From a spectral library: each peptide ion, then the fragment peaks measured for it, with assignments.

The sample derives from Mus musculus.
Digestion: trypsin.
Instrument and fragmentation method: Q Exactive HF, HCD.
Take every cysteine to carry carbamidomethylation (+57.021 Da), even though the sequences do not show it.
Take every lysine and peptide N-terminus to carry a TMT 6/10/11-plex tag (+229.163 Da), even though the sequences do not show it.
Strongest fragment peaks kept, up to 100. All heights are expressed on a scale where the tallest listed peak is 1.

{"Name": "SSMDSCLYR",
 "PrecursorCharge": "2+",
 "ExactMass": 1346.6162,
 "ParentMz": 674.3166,
 "mz_array": [175.119, 698.329, 650.302, 230.170, 136.076, 869.370, 897.365, 737.334, 133.043, 321.156, 158.092, 1190.497, 535.275, 806.356, 404.234, 248.070, 317.202, 206.093, 1193.506, 248.181, 1189.498, 188.160, 338.182, 361.154, 249.160, 270.145, 719.324, 528.236, 289.207, 334.107, 1118.461, 246.127, 186.153, 301.428, 1031.430, 879.355, 507.280, 451.266, 230.177, 1173.472, 376.239, 176.160, 434.240, 611.297, 1172.477, 594.271, 421.139, 363.097, 754.360, 982.455, 813.356, 1010.450, 851.359, 709.341, 345.086, 510.226, 482.230, 607.319, 229.167, 274.122, 173.150, 944.397, 247.075, 680.319, 254.077, 578.318, 278.150, 1175.489, 175.157, 157.109, 403.128, 219.080, 220.075, 191.085, 1174.490, 368.679, 203.066, 254.144, 277.155, 385.172, 796.329, 303.145, 202.082, 304.129, 276.134, 1171.484, 472.150, 552.302, 668.318, 157.061, 185.056, 438.165, 788.346, 188.166, 527.233, 385.118, 632.292, 437.186, 386.224, 143.082],
 "intensity_array": [1.00, 0.99, 0.95, 0.91, 0.69, 0.49, 0.46, 0.38, 0.34, 0.33, 0.31, 0.30, 0.27, 0.26, 0.24, 0.23, 0.23, 0.22, 0.22, 0.21, 0.20, 0.17, 0.15, 0.14, 0.14, 0.13, 0.13, 0.13, 0.13, 0.11, 0.11, 0.10, 0.10, 0.09, 0.09, 0.09, 0.09, 0.09, 0.09, 0.09, 0.08, 0.08, 0.08, 0.08, 0.07, 0.07, 0.07, 0.07, 0.07, 0.07, 0.07, 0.07, 0.07, 0.07, 0.07, 0.06, 0.06, 0.06, 0.06, 0.06, 0.05, 0.05, 0.05, 0.05, 0.05, 0.05, 0.05, 0.04, 0.04, 0.04, 0.04, 0.04, 0.04, 0.04, 0.04, 0.04, 0.04, 0.04, 0.04, 0.04, 0.04, 0.03, 0.03, 0.03, 0.03, 0.03, 0.03, 0.03, 0.03, 0.03, 0.03, 0.03, 0.03, 0.03, 0.03, 0.03, 0.03, 0.03, 0.02, 0.02],
 "annotation": ["y1", "y5", "b4", "tag ion", "imm(Y)", "a6", "b6", "b5", "imm(C(cam))", "y2-NH3", "y1-NH3", "", "b3", "", "b2", "int(SC)", "b1", "", "", "", "", "", "y2", "int(SCL)", "int(LY-CO)", "", "b5-H2O", "", "a1", "int(SMD)", "", "int(CL-CO)", "", "", "y8", "b6-H2O", "a3", "y3", "", "", "a2", "", "y3-NH3", "y4", "", "y4-NH3", "int(SMDS)", "int(DSC)", "", "a7", "y6", "b7", "", "a5", "int(DSC-H2O)", "", "", "", "", "int(CL)", "", "y7", "int(MD)", "y5-H2O", "", "", "", "", "", "y1-H2O", "", "int(SM)", "int(SC-CO)", "int(SM-CO)", "", "", "int(DS)", "", "int(LY)", "", "y6-NH3", "", "", "", "", "", "", "", "", "", "int(DS-H2O)", "", "", "", "", "", "b4-H2O", "int(CLY)", "b2-H2O", ""]}
ID confidence: secure

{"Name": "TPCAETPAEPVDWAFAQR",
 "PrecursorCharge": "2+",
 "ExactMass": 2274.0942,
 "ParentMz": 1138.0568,
 "mz_array": [778.400, 230.170, 301.430, 303.223, 331.218, 1089.546, 258.091, 725.721, 175.119, 1387.682, 329.128, 287.192, 312.156, 1386.679, 1186.566, 458.171, 303.178, 230.176, 298.140, 1488.730, 248.181, 173.150, 230.096, 659.340, 889.428, 658.480, 357.188, 258.124, 238.119, 898.030, 588.301, 378.368, 840.548, 1135.553, 328.384, 369.999, 1001.058, 1913.637, 560.309, 450.535, 788.382, 569.272, 486.750, 442.143, 1009.346, 159.092, 672.970, 348.100, 188.160, 120.645, 211.504, 243.127, 166.531, 213.031, 140.398, 184.286, 188.166, 232.191, 256.773, 201.584, 171.478],
 "intensity_array": [1.00, 0.88, 0.69, 0.43, 0.42, 0.36, 0.29, 0.29, 0.22, 0.12, 0.11, 0.11, 0.10, 0.09, 0.09, 0.08, 0.08, 0.08, 0.08, 0.08, 0.07, 0.07, 0.07, 0.07, 0.07, 0.07, 0.07, 0.06, 0.06, 0.06, 0.06, 0.06, 0.06, 0.06, 0.06, 0.06, 0.06, 0.06, 0.06, 0.06, 0.06, 0.06, 0.06, 0.06, 0.05, 0.05, 0.05, 0.05, 0.05, 0.05, 0.05, 0.05, 0.05, 0.05, 0.05, 0.05, 0.05, 0.05, 0.05, 0.05, 0.05],
 "annotation": ["y6", "tag ion", "", "a1", "b1", "y9", "", "", "y1", "y12 13C", "int(PCA)", "", "int(PVD)", "y12", "b9", "int(PCAE)", "y2", "", "int(PAE)", "", "", "", "", "b4", "b6", "", "y3-NH3", "", "", "", "b3", "", "", "", "", "", "", "", "a3", "", "b5", "int(PVDWA)", "", "", "", "imm(W)", "", "", "", "", "", "", "", "", "", "", "", "", "", "", ""]}
ID confidence: secure

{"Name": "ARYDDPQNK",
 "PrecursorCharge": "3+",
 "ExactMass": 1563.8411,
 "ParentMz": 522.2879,
 "mz_array": [276.167, 704.346, 230.170, 368.203, 425.717, 175.119, 715.431, 389.724, 490.319, 259.140, 136.076, 850.427, 158.093, 442.250, 833.400, 248.181, 376.275, 490.256, 232.141, 440.282, 332.210, 229.158, 601.351, 618.310, 589.319, 618.377, 632.362, 692.300, 718.372, 603.346, 463.287, 213.793, 388.239, 822.380, 213.757, 213.788, 313.207, 447.237, 188.160, 415.286, 821.382, 226.119, 230.177, 144.077, 301.207, 696.307, 213.767, 241.130, 825.387, 120.081, 414.255, 606.345, 267.168, 735.399, 258.156, 215.114, 535.308, 768.345, 301.431, 667.305, 248.939, 578.273, 186.153, 340.162, 581.280, 285.212, 296.692, 473.293, 750.340, 332.193, 319.203, 376.717, 173.150, 350.195, 157.108, 561.325, 580.283, 761.413, 213.798, 416.712, 538.262, 318.234, 273.212],
 "intensity_array": [1.00, 0.43, 0.39, 0.26, 0.24, 0.19, 0.16, 0.16, 0.12, 0.10, 0.10, 0.09, 0.09, 0.09, 0.09, 0.08, 0.08, 0.08, 0.08, 0.08, 0.07, 0.06, 0.05, 0.05, 0.05, 0.05, 0.05, 0.05, 0.04, 0.04, 0.04, 0.04, 0.04, 0.04, 0.04, 0.04, 0.04, 0.03, 0.03, 0.03, 0.03, 0.03, 0.03, 0.03, 0.03, 0.03, 0.03, 0.03, 0.03, 0.02, 0.02, 0.02, 0.02, 0.02, 0.02, 0.02, 0.02, 0.02, 0.02, 0.02, 0.02, 0.02, 0.02, 0.02, 0.02, 0.02, 0.02, 0.02, 0.02, 0.02, 0.02, 0.02, 0.02, 0.02, 0.02, 0.02, 0.02, 0.01, 0.01, 0.01, 0.01, 0.01, 0.01],
 "annotation": ["", "", "tag ion", "b4++", "b5++", "", "y4", "", "y2", "", "imm(Y)", "b5", "", "", "b5-NH3", "", "y1", "", "", "b2-NH3", "", "b2++", "y3-NH3", "", "", "y3", "", "", "b4-NH3", "b3-NH3", "", "", "", "", "", "", "", "", "", "", "", "", "", "", "b1", "", "", "", "", "", "", "", "", "b4", "", "", "", "", "", "", "", "", "", "int(PQN)", "", "", "", "y2-NH3", "", "", "", "", "", "", "", "", "", "", "", "b5-H2O++", "", "", "a1"]}
ID confidence: secure